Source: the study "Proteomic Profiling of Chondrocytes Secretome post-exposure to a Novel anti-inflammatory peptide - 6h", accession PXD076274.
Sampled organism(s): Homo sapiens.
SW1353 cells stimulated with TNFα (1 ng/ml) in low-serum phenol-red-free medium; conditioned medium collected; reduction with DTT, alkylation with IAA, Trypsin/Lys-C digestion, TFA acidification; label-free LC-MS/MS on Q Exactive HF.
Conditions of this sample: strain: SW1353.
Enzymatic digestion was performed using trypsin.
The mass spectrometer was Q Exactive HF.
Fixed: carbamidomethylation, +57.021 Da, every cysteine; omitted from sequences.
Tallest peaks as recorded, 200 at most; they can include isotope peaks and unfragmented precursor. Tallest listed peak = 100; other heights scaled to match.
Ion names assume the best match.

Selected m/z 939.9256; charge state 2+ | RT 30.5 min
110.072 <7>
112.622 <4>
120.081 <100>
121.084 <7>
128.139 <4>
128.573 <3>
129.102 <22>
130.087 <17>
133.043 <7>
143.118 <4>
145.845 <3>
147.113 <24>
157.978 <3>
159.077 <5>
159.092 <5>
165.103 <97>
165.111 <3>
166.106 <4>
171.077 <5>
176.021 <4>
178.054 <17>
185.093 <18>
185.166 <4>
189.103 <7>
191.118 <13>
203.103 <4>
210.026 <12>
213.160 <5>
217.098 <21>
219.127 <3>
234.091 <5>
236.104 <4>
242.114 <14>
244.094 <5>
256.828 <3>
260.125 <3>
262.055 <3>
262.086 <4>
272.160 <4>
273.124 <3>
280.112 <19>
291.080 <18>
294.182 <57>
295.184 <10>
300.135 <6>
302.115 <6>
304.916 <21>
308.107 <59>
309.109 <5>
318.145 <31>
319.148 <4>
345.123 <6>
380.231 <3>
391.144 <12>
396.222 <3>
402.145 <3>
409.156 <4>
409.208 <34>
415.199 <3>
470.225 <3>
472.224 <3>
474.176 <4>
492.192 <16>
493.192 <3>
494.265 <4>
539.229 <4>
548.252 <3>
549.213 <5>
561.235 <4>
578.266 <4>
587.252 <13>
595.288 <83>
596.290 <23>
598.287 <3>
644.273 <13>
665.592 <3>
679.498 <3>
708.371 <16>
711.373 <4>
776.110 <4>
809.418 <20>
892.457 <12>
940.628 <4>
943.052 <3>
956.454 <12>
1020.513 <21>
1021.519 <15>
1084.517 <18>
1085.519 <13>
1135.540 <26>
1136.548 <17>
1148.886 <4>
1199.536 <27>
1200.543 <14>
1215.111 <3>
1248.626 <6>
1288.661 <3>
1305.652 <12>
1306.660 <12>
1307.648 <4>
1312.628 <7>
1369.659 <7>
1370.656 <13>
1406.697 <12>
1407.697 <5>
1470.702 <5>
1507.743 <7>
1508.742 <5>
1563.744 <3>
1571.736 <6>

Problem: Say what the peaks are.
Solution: 147.113 y1, 294.182 y2, 409.208 y3, 595.288 y4, 708.371 y5, 809.418 y6, 956.454 y7, 1084.517 y9, 1199.536 y10, 1312.628 y11, 1369.659 y12, 1470.702 y13, 1571.736 y14, 308.107 b2, 409.156 b3, 129.102 y1-H2O, 130.087 y1-NH3, 578.266 y4-NH3, 892.457 y7-CH4SO, 1020.513 y9-CH4SO, 1135.540 y10-CH4SO, 1248.626 y11-CH4SO, 1305.652 y12-CH4SO, 1406.697 y13-CH4SO, 1507.743 y14-CH4SO, 391.144 b3-H2O, 492.192 b4-H2O, 549.213 b5-H2O, 280.112 a2, 159.077 internal TG, 185.093 internal TT-H2O, 203.103 internal TT, 234.091 internal CT-CO, 242.114 internal TTG-H2O, 244.094 internal DGA, 260.125 internal TTG, 262.086 internal CT, 272.160 internal TGI, 302.115 internal WD, 415.199 internal IWD, 548.252 internal M(+15.99)TIW, 120.081 imm. F, 133.043 imm. C(cam), 159.092 imm. W, 121.084 imm. F+i, 295.184 y2+i, 309.109 b2+i, 493.192 b4-H2O+i, 596.290 y4+i, 1021.519 y9-CH4SO+i, 1085.519 y9+i, 1136.548 y10-CH4SO+i, 1200.543 y10+i, 1306.660 y12-CH4SO+i, 1407.697 y13-CH4SO+i, 1508.742 y14-CH4SO+i

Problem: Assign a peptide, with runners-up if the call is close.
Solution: FCTTGIDGAM(+15.99)TIWDFK (almost certain)

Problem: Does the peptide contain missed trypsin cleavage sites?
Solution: No.